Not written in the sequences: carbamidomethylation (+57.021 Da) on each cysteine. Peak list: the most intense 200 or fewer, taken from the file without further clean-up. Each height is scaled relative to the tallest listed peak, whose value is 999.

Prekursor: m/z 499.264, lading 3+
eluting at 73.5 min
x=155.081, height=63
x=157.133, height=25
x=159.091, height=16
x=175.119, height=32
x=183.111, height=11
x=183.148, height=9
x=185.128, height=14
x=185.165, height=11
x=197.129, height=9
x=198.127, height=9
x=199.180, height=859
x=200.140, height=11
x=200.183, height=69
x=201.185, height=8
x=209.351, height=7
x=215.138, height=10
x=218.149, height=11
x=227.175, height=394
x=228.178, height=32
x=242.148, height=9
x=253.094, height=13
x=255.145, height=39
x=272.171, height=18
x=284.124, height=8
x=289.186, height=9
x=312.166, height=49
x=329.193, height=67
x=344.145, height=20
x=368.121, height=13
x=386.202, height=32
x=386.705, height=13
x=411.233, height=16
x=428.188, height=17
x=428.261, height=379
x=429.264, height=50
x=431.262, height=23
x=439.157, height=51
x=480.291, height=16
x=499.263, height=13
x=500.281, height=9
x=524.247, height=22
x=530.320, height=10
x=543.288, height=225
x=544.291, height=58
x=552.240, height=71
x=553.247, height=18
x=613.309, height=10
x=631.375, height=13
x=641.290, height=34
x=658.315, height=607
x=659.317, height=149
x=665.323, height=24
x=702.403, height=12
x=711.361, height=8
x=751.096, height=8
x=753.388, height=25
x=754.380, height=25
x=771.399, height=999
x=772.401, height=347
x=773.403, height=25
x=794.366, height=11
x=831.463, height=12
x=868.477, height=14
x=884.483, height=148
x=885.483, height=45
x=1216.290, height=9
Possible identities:
- HDDAIIEATVAAAAK	fairly high
Chemical formula: C64H106N18O23
Calculated mass: 1494.7678 Da
From protein: Glutamate-1-semialdehyde 2,1-aminomutase (hemL, Q1LQM3)
Protein positions: 411-425
Organism: Cupriavidus metallidurans
Neutral mass: 1494.770 Da
Residues the ladder does not order: H1-D2, A14-K15
Peak annotations: 552.240 -> b5 | 439.157 -> b4 | 665.323 -> b6 | 431.262 -> y5 | 524.247 -> a5 | 553.247 -> b5 M+1 | 253.094 -> b2 | 368.121 -> b3 | 499.263 -> prec³⁺ | 631.375 -> y7 | 702.403 -> y8 | 831.463 -> y9 | 218.149 -> y2 | 794.366 -> b7 | 200.140 -> y2-H2O | 530.320 -> y6 | 289.186 -> y3

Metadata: The biological source of the sample is Cupriavidus metallidurans CH34. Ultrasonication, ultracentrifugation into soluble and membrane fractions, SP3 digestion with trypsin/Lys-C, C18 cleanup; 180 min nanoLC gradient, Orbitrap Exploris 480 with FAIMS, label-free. Experimental condition: medium: Tris-buffered mineral salt medium with sodium gluconate. Digestion of the proteins employed trypsin. Fragmentation was carried out by HCD, with Orbitrap Exploris 480 as the instrument.